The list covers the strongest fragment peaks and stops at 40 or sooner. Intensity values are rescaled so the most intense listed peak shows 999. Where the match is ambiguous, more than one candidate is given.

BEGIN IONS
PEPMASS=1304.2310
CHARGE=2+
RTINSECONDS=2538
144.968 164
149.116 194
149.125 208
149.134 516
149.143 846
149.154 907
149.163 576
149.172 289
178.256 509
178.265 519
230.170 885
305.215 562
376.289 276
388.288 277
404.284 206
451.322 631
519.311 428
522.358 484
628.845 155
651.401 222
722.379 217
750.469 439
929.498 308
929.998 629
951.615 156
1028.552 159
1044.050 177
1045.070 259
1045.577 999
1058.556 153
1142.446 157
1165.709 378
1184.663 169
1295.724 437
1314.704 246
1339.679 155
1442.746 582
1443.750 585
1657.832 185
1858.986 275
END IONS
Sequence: [+304.2071]-VDK[+304.2071]VDEERYDVEAK[+304.2071]
Confidence in the match: 99%
Mods: a TMTpro tag on the N-terminus, a TMTpro tag on K3 and a TMTpro tag on K14; Elemental formula: C96[13C]21H190N22[15N]6O37; Calculated monoisotopic mass: 2606.4373 Da; Precursor mass error: +3.9 ppm; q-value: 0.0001; Order taken from the database: V4-D5, Y9-D10
Interpreted peaks: 451.322 -> y1, 522.358 -> y2, 651.401 -> y3, 750.469 -> y4, 1028.552 -> y6, 1184.663 -> y7, 1442.746 -> y9, 1045.070 -> y12²⁺, 404.284 -> b1, 519.311 -> b2, 951.615 -> b3, 1165.709 -> b5, 929.498 -> b10²⁺, 376.289 -> a1, 1295.724 -> precursor-NH3²⁺, 305.215 -> cleaved tag, 929.998 -> b10²⁺+i, 1443.750 -> y9+i

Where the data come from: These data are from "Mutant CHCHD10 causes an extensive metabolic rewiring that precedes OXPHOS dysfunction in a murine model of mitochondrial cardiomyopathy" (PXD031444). The sample is from Mus musculus. Sample details: material: heart. The digest was prepared with trypsin. How were the spectra acquired? On Orbitrap Fusion Lumos, using HCD.